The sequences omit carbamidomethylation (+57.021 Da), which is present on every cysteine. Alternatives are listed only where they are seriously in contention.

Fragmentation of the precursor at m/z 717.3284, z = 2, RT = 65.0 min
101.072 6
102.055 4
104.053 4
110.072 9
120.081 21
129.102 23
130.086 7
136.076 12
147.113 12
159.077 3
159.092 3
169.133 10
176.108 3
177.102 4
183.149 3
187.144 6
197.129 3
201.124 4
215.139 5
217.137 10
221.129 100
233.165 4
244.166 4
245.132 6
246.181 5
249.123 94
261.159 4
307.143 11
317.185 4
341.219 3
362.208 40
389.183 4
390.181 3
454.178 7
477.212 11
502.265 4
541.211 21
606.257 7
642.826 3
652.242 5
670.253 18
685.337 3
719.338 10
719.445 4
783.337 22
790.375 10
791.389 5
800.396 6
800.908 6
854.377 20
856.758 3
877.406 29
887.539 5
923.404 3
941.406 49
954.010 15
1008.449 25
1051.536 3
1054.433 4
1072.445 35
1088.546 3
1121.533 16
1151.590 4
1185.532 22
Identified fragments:
147.113 y1
307.143 y2
454.178 y3
541.211 y4
670.253 y5
783.337 y6
854.377 y7
941.406 y8
1072.445 y9
1185.532 y10
249.123 b2
362.208 b3
129.102 y1-H2O
130.086 y1-NH3
390.181 y3-CH4SO
477.212 y4-CH4SO
606.257 y5-CH4SO
652.242 y5-H2O
719.338 y6-CH4SO
790.375 y7-CH4SO
877.406 y8-CH4SO
923.404 y8-H2O
1008.449 y9-CH4SO
1054.433 y9-H2O
1121.533 y10-CH4SO
221.129 a2
159.077 internal SA
217.137 internal LM-CO
233.165 internal FL-CO
245.132 internal LM
261.159 internal FL
102.055 immonium E
104.053 immonium M
120.081 immonium F
First choice: TFLMSALESM(+15.99)CK
Est. probability: 99%
Mods: oxidation on M10 | Calculated mass: 1432.6400 Da | Intensity explained: 81% | Cleavages seen: 10 of 11 | From protein: General transcription factor II-I (GTF2I, P78347) | Precursor neutral mass: 1432.642 Da | Residues whose order the peaks leave open: T1-F2

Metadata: Species of origin: Homo sapiens. Sample details: strain: U2OS; treatment: untreated; time: 0 h; extract: His10-SUMO-2 conjugate purification (denaturing). Fragmented by HCD.